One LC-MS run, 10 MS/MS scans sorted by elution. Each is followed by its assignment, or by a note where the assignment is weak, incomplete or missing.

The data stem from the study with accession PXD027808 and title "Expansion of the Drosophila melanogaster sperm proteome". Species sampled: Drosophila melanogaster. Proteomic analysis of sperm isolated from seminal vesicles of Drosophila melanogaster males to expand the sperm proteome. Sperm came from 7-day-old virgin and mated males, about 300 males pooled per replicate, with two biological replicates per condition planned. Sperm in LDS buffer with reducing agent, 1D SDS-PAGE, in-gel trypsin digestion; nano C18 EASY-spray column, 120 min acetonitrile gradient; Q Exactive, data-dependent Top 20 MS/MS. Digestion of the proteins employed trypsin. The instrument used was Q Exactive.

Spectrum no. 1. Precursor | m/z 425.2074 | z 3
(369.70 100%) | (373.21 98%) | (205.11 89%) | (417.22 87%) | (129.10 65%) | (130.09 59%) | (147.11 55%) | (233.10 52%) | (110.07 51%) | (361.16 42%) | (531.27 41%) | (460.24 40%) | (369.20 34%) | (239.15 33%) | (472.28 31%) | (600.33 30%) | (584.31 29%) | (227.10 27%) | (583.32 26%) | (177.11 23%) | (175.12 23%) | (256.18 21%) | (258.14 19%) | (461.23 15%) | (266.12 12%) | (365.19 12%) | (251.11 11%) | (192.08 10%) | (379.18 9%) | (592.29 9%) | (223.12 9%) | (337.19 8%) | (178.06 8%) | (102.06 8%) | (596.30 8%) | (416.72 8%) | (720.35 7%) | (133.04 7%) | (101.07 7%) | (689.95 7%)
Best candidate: VRPC[Carbamidomethyl]TENQNR
Confidence: moderate
Also possible: n/a
Ion assignments:
(369.70 100%) ? | (373.21 98%) ? | (205.11 89%) ? | (417.22 87%) y3 | (129.10 65%) ? | (130.09 59%) ? | (147.11 55%) ? | (233.10 52%) ? | (110.07 51%) ? | (361.16 42%) ? | (531.27 41%) y4 | (460.24 40%) ? | (369.20 34%) ? | (239.15 33%) b2-NH3 | (472.28 31%) ? | (600.33 30%) ? | (584.31 29%) ? | (227.10 27%) ? | (583.32 26%) ? | (177.11 23%) ? | (175.12 23%) y1 | (256.18 21%) b2 | (258.14 19%) ? | (461.23 15%) ? | (266.12 12%) ? | (365.19 12%) ? | (251.11 11%) ? | (192.08 10%) ? | (379.18 9%) ? | (592.29 9%) ? | (223.12 9%) ? | (337.19 8%) ? | (178.06 8%) ? | (102.06 8%) imm E | (596.30 8%) b5-H2O | (416.72 8%) ? | (720.35 7%) ? | (133.04 7%) imm C(cam) | (101.07 7%) imm Q | (689.95 7%) ?

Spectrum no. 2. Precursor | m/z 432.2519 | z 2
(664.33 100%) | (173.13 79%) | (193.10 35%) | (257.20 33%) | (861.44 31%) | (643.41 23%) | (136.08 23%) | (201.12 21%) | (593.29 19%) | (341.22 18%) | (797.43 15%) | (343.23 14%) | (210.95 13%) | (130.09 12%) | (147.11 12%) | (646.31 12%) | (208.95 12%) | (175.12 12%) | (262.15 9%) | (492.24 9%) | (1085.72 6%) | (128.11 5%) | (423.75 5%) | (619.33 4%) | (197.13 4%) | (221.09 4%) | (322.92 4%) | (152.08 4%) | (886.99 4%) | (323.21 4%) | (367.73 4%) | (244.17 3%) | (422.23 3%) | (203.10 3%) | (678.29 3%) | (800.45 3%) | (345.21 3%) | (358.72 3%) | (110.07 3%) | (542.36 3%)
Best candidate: GYTAKPVK
Confidence: moderate
Also possible: n/a
Ion assignments:
(664.33 100%) ? | (173.13 79%) ? | (193.10 35%) a2 | (257.20 33%) ? | (861.44 31%) ? | (643.41 23%) y6 | (136.08 23%) imm Y | (201.12 21%) ? | (593.29 19%) ? | (341.22 18%) ? | (797.43 15%) ? | (343.23 14%) y3 | (210.95 13%) ? | (130.09 12%) y1-NH3 | (147.11 12%) y1 | (646.31 12%) ? | (208.95 12%) ? | (175.12 12%) ? | (262.15 9%) ? | (492.24 9%) ? | (1085.72 6%) ? | (128.11 5%) ? | (423.75 5%) ? | (619.33 4%) ? | (197.13 4%) ? | (221.09 4%) b2 | (322.92 4%) ? | (152.08 4%) ? | (886.99 4%) ? | (323.21 4%) ? | (367.73 4%) ? | (244.17 3%) ? | (422.23 3%) ? | (203.10 3%) ? | (678.29 3%) ? | (800.45 3%) ? | (345.21 3%) ? | (358.72 3%) ? | (110.07 3%) ? | (542.36 3%) y5

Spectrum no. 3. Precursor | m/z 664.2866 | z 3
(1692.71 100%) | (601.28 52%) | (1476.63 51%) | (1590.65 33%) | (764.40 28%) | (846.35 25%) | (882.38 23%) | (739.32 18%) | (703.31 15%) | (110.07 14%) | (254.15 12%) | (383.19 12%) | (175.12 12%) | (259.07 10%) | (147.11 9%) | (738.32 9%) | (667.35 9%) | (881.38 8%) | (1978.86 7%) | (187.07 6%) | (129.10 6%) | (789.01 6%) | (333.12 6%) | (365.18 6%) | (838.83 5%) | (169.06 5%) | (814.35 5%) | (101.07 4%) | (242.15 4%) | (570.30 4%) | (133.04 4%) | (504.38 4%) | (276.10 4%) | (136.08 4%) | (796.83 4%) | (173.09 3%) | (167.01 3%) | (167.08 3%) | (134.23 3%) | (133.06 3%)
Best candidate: EGITDC[Carbamidomethyl]RPC[Carbamidomethyl]AQGPC[Carbamidomethyl]QNK
Confidence: high
Also possible: n/a
Ion assignments:
(1692.71 100%) ? | (601.28 52%) ? | (1476.63 51%) ? | (1590.65 33%) y13 | (764.40 28%) ? | (846.35 25%) y14^2 | (882.38 23%) ? | (739.32 18%) ? | (703.31 15%) y6 | (110.07 14%) ? | (254.15 12%) ? | (383.19 12%) b4-H2O | (175.12 12%) ? | (259.07 10%) ? | (147.11 9%) y1 | (738.32 9%) y12^2 | (667.35 9%) ? | (881.38 8%) ? | (1978.86 7%) ? | (187.07 6%) b2 | (129.10 6%) y1-H2O | (789.01 6%) ? | (333.12 6%) ? | (365.18 6%) ? | (838.83 5%) ? | (169.06 5%) b2-H2O | (814.35 5%) b7-H2O | (101.07 4%) imm Q | (242.15 4%) ? | (570.30 4%) ? | (133.04 4%) imm C(cam) | (504.38 4%) ? | (276.10 4%) ? | (136.08 4%) ? | (796.83 4%) ? | (173.09 3%) ? | (167.01 3%) ? | (167.08 3%) ? | (134.23 3%) ? | (133.06 3%) ?

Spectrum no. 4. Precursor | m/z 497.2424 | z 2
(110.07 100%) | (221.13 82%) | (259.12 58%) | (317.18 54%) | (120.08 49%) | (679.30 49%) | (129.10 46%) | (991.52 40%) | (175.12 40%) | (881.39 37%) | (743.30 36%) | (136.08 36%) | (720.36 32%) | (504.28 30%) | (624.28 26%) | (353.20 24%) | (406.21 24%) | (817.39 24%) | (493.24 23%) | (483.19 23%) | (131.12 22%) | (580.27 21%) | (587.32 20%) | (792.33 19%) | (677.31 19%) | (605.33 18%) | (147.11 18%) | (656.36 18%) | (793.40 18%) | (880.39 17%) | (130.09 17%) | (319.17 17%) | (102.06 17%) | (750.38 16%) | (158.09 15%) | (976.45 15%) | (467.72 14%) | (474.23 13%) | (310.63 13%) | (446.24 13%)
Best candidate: IC[Carbamidomethyl]DTPM[Oxidation]LK
Confidence: high
Also possible: n/a
Ion assignments:
(110.07 100%) ? | (221.13 82%) ? | (259.12 58%) ? | (317.18 54%) ? | (120.08 49%) ? | (679.30 49%) ? | (129.10 46%) y1-H2O | (991.52 40%) ? | (175.12 40%) ? | (881.39 37%) ? | (743.30 36%) ? | (136.08 36%) ? | (720.36 32%) y6 | (504.28 30%) y4 | (624.28 26%) ? | (353.20 24%) ? | (406.21 24%) ? | (817.39 24%) ? | (493.24 23%) ? | (483.19 23%) ? | (131.12 22%) ? | (580.27 21%) ? | (587.32 20%) y5-H2O | (792.33 19%) ? | (677.31 19%) ? | (605.33 18%) y5 | (147.11 18%) y1 | (656.36 18%) ? | (793.40 18%) ? | (880.39 17%) y7 | (130.09 17%) y1-NH3 | (319.17 17%) ? | (102.06 17%) ? | (750.38 16%) ? | (158.09 15%) ? | (976.45 15%) ? | (467.72 14%) ? | (474.23 13%) ? | (310.63 13%) ? | (446.24 13%) ?

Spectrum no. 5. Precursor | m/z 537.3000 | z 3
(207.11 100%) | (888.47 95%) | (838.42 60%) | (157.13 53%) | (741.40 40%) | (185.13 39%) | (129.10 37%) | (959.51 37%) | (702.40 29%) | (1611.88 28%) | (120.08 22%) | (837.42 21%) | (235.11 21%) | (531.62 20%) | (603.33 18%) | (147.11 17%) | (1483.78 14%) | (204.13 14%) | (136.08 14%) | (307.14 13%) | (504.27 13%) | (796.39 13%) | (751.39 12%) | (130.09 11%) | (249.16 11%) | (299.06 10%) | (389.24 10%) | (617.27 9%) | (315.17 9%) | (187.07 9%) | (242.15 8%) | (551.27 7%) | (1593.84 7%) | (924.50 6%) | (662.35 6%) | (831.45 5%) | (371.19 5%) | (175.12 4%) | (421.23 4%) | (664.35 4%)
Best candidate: KGTLVRPWNPQEGK
Confidence: high
Also possible: n/a
Ion assignments:
(207.11 100%) ? | (888.47 95%) ? | (838.42 60%) ? | (157.13 53%) ? | (741.40 40%) y13^2 | (185.13 39%) ? | (129.10 37%) y1-H2O | (959.51 37%) ? | (702.40 29%) ? | (1611.88 28%) ? | (120.08 22%) ? | (837.42 21%) ? | (235.11 21%) ? | (531.62 20%) precursor-NH3^3 | (603.33 18%) ? | (147.11 17%) y1 | (1483.78 14%) ? | (204.13 14%) y2 | (136.08 14%) ? | (307.14 13%) ? | (504.27 13%) ? | (796.39 13%) ? | (751.39 12%) ? | (130.09 11%) y1-NH3 | (249.16 11%) ? | (299.06 10%) ? | (389.24 10%) ? | (617.27 9%) ? | (315.17 9%) y3-H2O | (187.07 9%) ? | (242.15 8%) ? | (551.27 7%) ? | (1593.84 7%) ? | (924.50 6%) ? | (662.35 6%) y11^2 | (831.45 5%) ? | (371.19 5%) ? | (175.12 4%) ? | (421.23 4%) ? | (664.35 4%) ?

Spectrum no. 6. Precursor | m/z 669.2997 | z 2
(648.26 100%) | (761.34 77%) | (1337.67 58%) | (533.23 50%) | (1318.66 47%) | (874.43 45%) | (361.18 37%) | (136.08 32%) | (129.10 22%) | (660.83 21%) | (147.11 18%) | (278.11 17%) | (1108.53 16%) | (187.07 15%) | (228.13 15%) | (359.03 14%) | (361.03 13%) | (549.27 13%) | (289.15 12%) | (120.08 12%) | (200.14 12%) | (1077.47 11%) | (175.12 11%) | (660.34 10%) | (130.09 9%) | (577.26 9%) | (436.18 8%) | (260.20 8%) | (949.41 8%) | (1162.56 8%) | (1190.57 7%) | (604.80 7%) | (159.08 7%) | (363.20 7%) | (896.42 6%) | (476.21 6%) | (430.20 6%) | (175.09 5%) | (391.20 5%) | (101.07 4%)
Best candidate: no peptide assigned

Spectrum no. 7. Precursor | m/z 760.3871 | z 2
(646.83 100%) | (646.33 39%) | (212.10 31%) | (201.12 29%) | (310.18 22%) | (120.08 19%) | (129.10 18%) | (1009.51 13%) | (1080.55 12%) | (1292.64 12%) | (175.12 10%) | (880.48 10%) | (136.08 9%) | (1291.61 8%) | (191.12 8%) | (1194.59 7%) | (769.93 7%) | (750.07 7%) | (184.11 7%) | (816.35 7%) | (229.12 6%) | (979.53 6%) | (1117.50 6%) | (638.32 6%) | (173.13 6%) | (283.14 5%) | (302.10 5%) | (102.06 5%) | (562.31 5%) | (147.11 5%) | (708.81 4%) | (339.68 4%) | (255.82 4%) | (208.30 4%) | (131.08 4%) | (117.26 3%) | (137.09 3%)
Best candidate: VEPNAEEQSLIYK
Confidence: very high
Also possible: n/a
Ion assignments:
(646.83 100%) ? | (646.33 39%) y11^2 | (212.10 31%) ? | (201.12 29%) a2 | (310.18 22%) y2 | (120.08 19%) ? | (129.10 18%) y1-H2O | (1009.51 13%) y8 | (1080.55 12%) y9 | (1292.64 12%) ? | (175.12 10%) ? | (880.48 10%) y7 | (136.08 9%) imm Y | (1291.61 8%) ? | (191.12 8%) ? | (1194.59 7%) y10 | (769.93 7%) ? | (750.07 7%) ? | (184.11 7%) ? | (816.35 7%) ? | (229.12 6%) b2 | (979.53 6%) ? | (1117.50 6%) ? | (638.32 6%) ? | (173.13 6%) ? | (283.14 5%) int(PNA) | (302.10 5%) ? | (102.06 5%) imm E | (562.31 5%) ? | (147.11 5%) y1 | (708.81 4%) ? | (339.68 4%) ? | (255.82 4%) ? | (208.30 4%) ? | (131.08 4%) ? | (117.26 3%) ? | (137.09 3%) ?

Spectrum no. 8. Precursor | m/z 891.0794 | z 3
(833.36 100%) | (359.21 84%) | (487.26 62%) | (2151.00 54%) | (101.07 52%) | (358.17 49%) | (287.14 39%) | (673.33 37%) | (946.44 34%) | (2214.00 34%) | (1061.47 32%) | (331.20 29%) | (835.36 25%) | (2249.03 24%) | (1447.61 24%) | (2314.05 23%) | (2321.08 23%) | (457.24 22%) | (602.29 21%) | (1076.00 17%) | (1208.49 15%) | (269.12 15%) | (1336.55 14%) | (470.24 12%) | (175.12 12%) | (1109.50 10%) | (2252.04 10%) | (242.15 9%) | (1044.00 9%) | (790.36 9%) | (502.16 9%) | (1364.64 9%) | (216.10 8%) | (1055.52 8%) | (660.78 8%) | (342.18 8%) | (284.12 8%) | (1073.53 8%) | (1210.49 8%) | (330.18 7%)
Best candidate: no reliable match

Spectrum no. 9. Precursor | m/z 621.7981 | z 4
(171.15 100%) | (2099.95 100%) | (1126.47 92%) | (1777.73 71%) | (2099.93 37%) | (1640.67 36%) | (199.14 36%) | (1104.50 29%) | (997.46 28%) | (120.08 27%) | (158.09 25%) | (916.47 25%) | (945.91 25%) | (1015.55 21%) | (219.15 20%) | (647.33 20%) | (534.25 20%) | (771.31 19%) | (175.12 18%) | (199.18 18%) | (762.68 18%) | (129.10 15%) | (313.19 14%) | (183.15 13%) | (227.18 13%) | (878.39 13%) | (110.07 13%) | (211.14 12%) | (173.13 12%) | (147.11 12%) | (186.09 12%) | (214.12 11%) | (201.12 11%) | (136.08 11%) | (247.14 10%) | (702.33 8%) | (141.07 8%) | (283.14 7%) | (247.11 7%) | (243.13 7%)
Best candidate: not identified

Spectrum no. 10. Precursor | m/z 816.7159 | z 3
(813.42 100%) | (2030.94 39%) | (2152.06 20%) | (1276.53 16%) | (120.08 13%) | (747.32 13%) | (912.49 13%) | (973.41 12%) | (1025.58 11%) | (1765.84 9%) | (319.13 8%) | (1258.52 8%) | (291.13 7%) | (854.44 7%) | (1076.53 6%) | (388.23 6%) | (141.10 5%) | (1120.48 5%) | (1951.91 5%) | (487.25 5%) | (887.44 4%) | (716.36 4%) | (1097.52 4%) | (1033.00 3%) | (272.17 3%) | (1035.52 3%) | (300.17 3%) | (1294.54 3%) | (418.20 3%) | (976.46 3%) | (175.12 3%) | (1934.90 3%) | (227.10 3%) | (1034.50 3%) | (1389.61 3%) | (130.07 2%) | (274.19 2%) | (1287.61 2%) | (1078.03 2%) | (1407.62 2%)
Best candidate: not identified